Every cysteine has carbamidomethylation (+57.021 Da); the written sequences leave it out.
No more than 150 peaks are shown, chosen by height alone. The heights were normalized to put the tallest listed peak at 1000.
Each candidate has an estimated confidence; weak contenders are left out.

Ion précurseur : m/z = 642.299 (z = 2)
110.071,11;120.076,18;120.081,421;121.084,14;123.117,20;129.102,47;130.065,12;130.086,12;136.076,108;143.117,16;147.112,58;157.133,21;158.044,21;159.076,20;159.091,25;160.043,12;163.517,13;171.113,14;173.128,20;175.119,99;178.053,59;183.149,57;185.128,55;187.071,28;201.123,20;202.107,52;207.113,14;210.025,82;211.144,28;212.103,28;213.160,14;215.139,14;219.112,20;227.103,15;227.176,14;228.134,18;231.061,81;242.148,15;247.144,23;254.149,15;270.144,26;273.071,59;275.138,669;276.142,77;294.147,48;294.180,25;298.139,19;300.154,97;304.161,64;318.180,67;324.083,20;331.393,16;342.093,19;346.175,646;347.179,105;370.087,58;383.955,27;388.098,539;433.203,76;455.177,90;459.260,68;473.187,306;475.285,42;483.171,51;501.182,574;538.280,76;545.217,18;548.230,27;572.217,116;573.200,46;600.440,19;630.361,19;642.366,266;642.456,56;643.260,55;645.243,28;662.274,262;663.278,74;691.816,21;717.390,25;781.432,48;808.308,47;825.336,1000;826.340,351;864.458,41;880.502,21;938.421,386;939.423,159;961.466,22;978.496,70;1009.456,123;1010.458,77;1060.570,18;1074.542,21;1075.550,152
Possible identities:
#1 [+27.9949]-VFALYNDEER - 0.85
Chemical formula: C57H82N14O20
Calculated monoisotopic mass: 1282.5830 Da
Bonds covered: 8 of 9
Taxon: Homo sapiens
Measured neutral mass: 1282.583 Da
Order taken from the database: V1-F2
Peak labels: 175.119 y1 | 304.161 y2 | 433.203 y3 | 548.230 y4 | 662.274 y5 | 825.336 y6 | 938.421 y7 | 1009.456 y8 | 275.138 b2 | 346.175 b3 | 459.260 b4 | 645.243 y5-NH3 | 808.308 y6-NH3 | 247.144 a2 | 318.180 a3 | 157.133 int(AL-CO) | 185.128 int(AL) | 219.112 int(FA) | 120.081 immonium F | 136.076 immonium Y | 121.084 immonium F isotope | 276.142 b2 isotope | 347.179 b3 isotope | 663.278 y5 isotope | 826.340 y6 isotope | 939.423 y7 isotope | 1010.458 y8 isotope

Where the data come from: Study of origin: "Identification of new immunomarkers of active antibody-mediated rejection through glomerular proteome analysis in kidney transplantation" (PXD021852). The origin of the sample is Homo sapiens. Fifty glomerular sections laser-microdissected from FFPE biopsies; formalin cross-link reversal, short SDS-PAGE, in-gel trypsin digestion; nanoLC C18 50 cm, 55 min gradient, Orbitrap Fusion Lumos positive DDA HCD; Mascot search, label-free XIC quantification. Sample details: material: laser-microdissected glomeruli from FFPE kidney allograft biopsy. Proteins were digested with trypsin. MS used: Orbitrap Fusion Lumos.